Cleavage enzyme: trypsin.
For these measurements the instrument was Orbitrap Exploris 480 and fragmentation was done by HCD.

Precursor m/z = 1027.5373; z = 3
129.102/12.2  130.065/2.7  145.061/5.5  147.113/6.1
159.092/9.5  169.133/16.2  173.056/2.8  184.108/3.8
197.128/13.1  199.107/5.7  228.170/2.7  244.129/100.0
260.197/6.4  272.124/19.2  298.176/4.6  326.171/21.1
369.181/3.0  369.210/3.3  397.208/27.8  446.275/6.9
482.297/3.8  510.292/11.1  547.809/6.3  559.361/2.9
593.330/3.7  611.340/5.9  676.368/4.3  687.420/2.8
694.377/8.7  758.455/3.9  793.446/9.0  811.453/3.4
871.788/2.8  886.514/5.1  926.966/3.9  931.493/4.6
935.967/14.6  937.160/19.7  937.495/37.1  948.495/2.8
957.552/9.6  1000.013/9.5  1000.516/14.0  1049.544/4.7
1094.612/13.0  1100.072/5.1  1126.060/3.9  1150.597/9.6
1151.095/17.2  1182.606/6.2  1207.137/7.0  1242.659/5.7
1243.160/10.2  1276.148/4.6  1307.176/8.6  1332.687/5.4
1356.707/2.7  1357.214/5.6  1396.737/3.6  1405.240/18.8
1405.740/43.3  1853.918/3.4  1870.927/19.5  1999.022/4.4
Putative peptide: (+57.02)-DVPVEALTTVKPYC(+57.02)NEIHAQAQLWLK
Confidence: 60%
Could also be: D(+57.02)VPVEALTTVKPYC(+57.02)NEIHAQAQLWLK - 25%
Observed mass: 3079.590 Da
Peak labels (first sequence): 147.113 y1; 260.197 y2; 446.275 y3; 559.361 y4; 687.420 y5; 758.455 y6; 886.514 y7; 957.552 y8; 1094.612 y9; 547.809 y9²⁺; 1870.927 y15; 935.967 y15²⁺; 1999.022 y16; 1000.013 y16²⁺; 1049.544 y17²⁺; 1100.072 y18²⁺; 1150.597 y19²⁺; 1207.137 y20²⁺; 1242.659 y21²⁺; 1307.176 y22²⁺; 1356.707 y23²⁺; 1405.240 y24²⁺; 937.160 y24³⁺; 173.056 b1; 272.124 b2; 369.181 b3; 129.102 y1-H2O; 926.966 y15-H2O²⁺; 1396.737 y24-NH3²⁺; 145.061 a1; 244.129 a2; 169.133 internal-VP-CO; 197.128 internal-VP; 228.170 internal-VK; 326.171 internal-PVE; 397.208 internal-PVEA; 510.292 internal-PVEAL; 611.340 internal-PVEALT; 159.092 imm W; 937.495 y24³⁺+i; 1000.516 y16²⁺+i; 1151.095 y19²⁺+i; 1243.160 y21²⁺+i; 1357.214 y23²⁺+i; 1405.740 y24²⁺+i